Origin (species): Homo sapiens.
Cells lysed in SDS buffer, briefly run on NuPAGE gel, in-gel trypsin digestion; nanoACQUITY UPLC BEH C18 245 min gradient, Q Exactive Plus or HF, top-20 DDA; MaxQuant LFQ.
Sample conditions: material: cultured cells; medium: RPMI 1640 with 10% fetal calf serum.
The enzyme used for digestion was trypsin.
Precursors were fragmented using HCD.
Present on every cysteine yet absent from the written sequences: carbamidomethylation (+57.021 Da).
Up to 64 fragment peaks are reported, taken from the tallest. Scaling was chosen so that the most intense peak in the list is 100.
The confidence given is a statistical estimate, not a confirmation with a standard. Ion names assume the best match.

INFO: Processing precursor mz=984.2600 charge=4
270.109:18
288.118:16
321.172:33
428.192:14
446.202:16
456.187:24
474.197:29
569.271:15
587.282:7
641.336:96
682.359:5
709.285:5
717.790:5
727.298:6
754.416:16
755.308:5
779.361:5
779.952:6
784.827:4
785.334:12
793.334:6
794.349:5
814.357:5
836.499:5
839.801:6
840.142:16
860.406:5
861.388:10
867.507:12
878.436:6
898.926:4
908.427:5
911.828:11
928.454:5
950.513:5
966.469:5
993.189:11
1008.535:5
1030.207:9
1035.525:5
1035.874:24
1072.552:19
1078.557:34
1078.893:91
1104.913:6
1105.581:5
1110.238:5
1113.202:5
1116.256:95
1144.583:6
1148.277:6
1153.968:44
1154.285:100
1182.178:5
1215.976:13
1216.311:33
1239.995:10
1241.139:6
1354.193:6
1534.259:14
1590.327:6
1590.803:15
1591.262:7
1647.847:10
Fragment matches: {"270.11": "b3-H2O", "288.12": "b3", "321.17": "y6++", "446.20": "a4", "456.19": "b4-H2O", "474.20": "b4", "569.27": "b5-H2O", "587.28": "b5", "641.34": "y6", "682.36": "b6-H2O", "754.42": "y7", "840.14": "y23+++", "867.51": "y8", "950.51": "y26+++", "1078.89": "y29+++", "1154.29": "y31+++", "1215.98": "b33+++", "1216.31": "y32+++", "1240.00": "y33+++", "1534.26": "b27++", "1590.80": "b28++"}
Peptide: ESAWILQQEDTDRPSISSN(deam)RPWGLVSLLLPSAPNR
Assignment confidence: 35%
Competing matches: ESAWILQQ(deam)EDTDRPSISSNRPWGLVSLLLPSAPNR - 25%; ESAWILQ(deam)QEDTDRPSISSNRPWGLVSLLLPSAPNR - 25%; ESAWILQQEDTDRPSISSNRPWGLVSLLLPSAPNR via the M+1 peak - 5%
Observed mass: 3933.011 Da